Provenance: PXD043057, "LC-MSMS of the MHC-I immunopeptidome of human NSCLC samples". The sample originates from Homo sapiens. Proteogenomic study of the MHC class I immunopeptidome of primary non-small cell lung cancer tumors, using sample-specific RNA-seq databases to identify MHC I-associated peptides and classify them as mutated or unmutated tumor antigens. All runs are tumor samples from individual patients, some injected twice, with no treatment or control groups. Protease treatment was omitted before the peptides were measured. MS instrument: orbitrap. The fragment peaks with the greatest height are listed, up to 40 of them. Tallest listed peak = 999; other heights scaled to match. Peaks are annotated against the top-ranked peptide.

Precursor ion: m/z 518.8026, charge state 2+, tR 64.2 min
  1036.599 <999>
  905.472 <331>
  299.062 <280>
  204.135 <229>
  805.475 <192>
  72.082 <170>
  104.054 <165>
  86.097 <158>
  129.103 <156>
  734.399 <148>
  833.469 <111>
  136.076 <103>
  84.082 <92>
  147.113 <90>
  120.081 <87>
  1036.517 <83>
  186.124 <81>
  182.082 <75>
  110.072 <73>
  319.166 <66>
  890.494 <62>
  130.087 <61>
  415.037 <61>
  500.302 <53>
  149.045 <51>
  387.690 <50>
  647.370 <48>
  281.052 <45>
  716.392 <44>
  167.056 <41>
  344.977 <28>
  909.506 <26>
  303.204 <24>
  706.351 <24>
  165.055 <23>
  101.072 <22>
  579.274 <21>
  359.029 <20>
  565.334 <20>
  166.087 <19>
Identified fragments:
imm V	72.082
imm K-NH3	84.082
imm L/I	86.097
imm M	104.054
imm F	120.081
y1-H2O	129.103
y1-NH3	130.087
y1	147.113
y2-H2O	186.124
y2	204.135
y3	303.204
b4	500.302
b5	647.370
b6-H2O	716.392
b6	734.399
a7	805.475
b7	833.469
b8	890.494
precursor	1036.599
First choice: RVMIFSVGK, 99%
Molecular formula: C47H81N13O11S | Error: +0.7 ppm | Backbone bonds with an ion: 5 of 8 | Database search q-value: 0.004 | From protein: Cytochrome P450 1B1 (CYP1B1, Q16678) | Taxon: Homo sapiens | Precursor neutral mass: 1035.591 Da | Residues whose order the peaks leave open: R1-I4